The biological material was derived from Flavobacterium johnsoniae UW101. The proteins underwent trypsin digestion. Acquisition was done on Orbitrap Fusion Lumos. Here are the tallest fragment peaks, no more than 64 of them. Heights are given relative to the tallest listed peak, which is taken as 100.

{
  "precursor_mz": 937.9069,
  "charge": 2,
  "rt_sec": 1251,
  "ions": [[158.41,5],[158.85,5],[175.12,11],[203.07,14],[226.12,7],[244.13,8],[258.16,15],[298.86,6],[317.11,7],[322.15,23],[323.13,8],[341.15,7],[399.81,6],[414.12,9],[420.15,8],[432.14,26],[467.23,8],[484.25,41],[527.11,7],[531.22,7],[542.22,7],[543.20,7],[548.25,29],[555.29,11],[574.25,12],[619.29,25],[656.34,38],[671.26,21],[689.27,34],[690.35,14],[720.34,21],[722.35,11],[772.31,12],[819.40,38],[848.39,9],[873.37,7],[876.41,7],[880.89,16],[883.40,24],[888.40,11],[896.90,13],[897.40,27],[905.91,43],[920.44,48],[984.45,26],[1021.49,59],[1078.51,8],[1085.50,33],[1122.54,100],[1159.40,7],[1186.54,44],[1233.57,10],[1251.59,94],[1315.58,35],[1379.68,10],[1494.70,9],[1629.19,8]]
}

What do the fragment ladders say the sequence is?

The precursor, m/z 937.9069 with charge state 2+, has neutral mass 1873.799 Da.

Reading from the C-terminal end, the y series starts at water plus a proton (19.018):
y1 175.12: +156.10 = R
y2 322.15: +147.03 = M(+15.99)
y4 548.25: +226.10 = perhaps E + P (order unknown)
y5 619.29: +71.04 = A
y6 720.34: +101.05 = T
y7 883.40: +163.06 = Y
y8 984.45: +101.05 = T
y9 1085.50: +101.05 = T
y10 1186.54: +101.04 = T
y11 1315.58: +129.04 = E
MH+ exceeds the last y ion by 559.23, corresponding to a stretch of undetermined residues

b series, N-terminal residue first, counted from a proton (1.007):
b2 203.07: +202.06 = perhaps A + M, or D + S (order unknown)
b3 317.11: +114.04 = N
b4 432.14: +115.03 = D
b6 689.27: +257.13 = perhaps A + W, or E + K, or R + T (order unknown)

The complement of y 1315.58 lies 128.09 from b 432.14: K

What the steps support is (202.06 Da)NDKETTTYTA(226.10 Da)M(+15.99)R; they leave the rest open.

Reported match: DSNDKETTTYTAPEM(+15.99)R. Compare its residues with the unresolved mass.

202.06 = DS (calculated 202.059)
226.10 = PE (calculated 226.095)
Calculated mass 1873.800 Da; observed 1873.799 Da.

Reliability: 99%
Annotation: y10-CH4SO (1122.54) | y11-CH4SO (1251.59) | y9-CH4SO (1021.49) | y8-CH4SO (920.44) | y10 (1186.54) | precursor-CH4SO++ (905.91) | y4-CH4SO (484.25) | y6-CH4SO (656.34) | y7-CH4SO (819.40) | y11 (1315.58) | b6 (689.27) | y9 (1085.50) | y4 (548.25) | y8 (984.45) | b4 (432.14) | y5 (619.29) | y7 (883.40) | y2 (322.15) | b6-H2O (671.26) | y6 (720.34) | y2-CH4SO (258.16) | b2 (203.07) | y12-CH4SO++ (690.35) | b7-H2O (772.31) | y12++ (722.35) | y1 (175.12) | y5-CH4SO (555.29) | y12-CH4SO (1379.68) | b4-H2O (414.12) | y13-CH4SO (1494.70) | b3 (317.11) | b5-NH3 (543.20) | b5-H2O (542.22) | y4-NH3 (531.22)